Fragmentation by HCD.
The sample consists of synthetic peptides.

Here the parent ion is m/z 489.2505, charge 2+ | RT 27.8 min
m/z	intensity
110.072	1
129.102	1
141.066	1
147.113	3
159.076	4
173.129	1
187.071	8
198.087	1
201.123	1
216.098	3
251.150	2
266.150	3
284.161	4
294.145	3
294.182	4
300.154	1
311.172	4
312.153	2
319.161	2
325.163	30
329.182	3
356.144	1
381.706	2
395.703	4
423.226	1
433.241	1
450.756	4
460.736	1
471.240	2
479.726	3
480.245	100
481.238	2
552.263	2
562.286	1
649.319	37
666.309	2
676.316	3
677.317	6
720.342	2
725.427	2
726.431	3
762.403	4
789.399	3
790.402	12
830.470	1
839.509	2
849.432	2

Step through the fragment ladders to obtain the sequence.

The precursor ion (m/z 489.2505, charge 2+) has a neutral mass of 976.486 Da.

With water plus a proton (19.018) as the starting point, the y ladder from the C-terminus reads:
y1 147.113: +128.095 = K
y2 294.182: +147.069 = F
y3 423.226: +129.044 = E
y4 552.263: +129.037 = E
y5 649.319: +97.056 = P
y6 762.403: +113.084 = L/I
y7 849.432: +87.029 = S
Remainder from the last y ion to MH+: 128.06 = Q

The b series goes from the N-terminus, and its starting value is a proton (1.007):
b2 216.098: +215.091 = possibly N + T, or Q + S
b3 329.182: +113.084 = L/I

The spectrum is assigned to QSIPEEFK, calculated mass 976.487 Da. The mass differences alone cannot distinguish L from I.

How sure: confident, 99%
Peak assignments:
y1-H2O	129.102
y1	147.113
internal-SI-CO	173.129
b2-H2O	198.087
internal-SI	201.123
b2	216.098
y2	294.182
b3-H2O	311.172
b3-NH3	312.153
y5++	325.163
b3	329.182
internal-PEE	356.144
y6++	381.706
y3	423.226
prec-H2O++	480.245
y4	552.263
y5	649.319
b6-H2O	666.309
y6	762.403
y7	849.432